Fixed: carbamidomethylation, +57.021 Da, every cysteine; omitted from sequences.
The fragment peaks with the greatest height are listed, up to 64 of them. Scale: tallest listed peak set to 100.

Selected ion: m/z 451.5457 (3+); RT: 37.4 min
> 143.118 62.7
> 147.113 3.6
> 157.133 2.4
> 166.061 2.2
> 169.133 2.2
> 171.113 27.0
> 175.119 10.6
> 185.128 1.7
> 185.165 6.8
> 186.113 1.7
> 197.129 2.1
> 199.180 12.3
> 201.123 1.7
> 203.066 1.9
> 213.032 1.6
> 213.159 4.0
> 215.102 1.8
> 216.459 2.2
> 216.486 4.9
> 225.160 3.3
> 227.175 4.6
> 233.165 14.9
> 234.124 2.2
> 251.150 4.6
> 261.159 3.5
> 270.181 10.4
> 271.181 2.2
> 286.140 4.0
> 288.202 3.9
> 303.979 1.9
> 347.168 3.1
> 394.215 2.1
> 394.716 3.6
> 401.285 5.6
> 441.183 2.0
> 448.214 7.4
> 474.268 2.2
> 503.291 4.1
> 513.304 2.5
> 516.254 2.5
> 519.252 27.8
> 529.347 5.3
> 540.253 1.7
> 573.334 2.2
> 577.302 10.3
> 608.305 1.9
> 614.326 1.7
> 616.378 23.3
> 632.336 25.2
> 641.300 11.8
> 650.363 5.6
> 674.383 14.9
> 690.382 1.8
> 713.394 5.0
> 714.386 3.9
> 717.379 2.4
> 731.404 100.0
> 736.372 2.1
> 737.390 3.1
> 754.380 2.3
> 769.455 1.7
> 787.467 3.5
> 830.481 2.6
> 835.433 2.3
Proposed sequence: ADDQWGPEGHLK, probability 60%; other, probability 40%
Neutral mass: 1351.615 Da
Fragment matches: y11^2 at 641.300; y1 at 147.113; y7 at 737.390
Probable second peptide in the scan: AVDSQILR, 2+, precursor 451.26. Ions: b2 at 171.113; y1 at 175.119; b3 at 286.140; y2 at 288.202; y3 at 401.285; y4 at 529.347; y5 at 616.378; y6 at 731.404

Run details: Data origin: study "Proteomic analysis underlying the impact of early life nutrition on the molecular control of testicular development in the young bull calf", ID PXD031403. The sample material stems from Bos taurus. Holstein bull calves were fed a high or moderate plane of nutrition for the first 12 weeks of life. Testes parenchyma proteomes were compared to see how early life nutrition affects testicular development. Sample conditions: material: testes parenchyma. For digestion, trypsin was used. Note that the data were acquired on Q Exactive with HCD fragmentation.